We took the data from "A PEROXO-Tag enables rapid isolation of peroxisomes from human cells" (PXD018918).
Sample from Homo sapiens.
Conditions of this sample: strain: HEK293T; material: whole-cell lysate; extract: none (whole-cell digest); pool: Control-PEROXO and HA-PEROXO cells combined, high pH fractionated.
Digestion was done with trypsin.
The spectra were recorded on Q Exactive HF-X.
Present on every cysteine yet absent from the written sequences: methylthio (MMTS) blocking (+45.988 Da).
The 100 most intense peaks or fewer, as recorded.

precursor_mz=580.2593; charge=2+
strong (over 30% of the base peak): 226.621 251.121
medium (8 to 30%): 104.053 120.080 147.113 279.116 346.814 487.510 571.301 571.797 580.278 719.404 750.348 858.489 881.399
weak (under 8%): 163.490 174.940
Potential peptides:
1. MFFETNENK (confidence 0.90)
PTMs: none
Formula: C51H74N12O17S
Calculated monoisotopic mass: 1158.5016 Da
Precursor error: +2.1 ppm
Intensity explained: 34%
Bonds covered: 2 of 8
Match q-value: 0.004
From protein: LINE-1 retrotransposable element ORF2 protein (O00370)
Protein positions: 272-280
Species: Homo sapiens
Residues the ladder does not order: M1-F2, F3-N8
Peak identities: 251.12 = a2, 881.40 = y7, 279.12 = b2, 147.11 = y1, 104.05 = immonium M, 120.08 = immonium F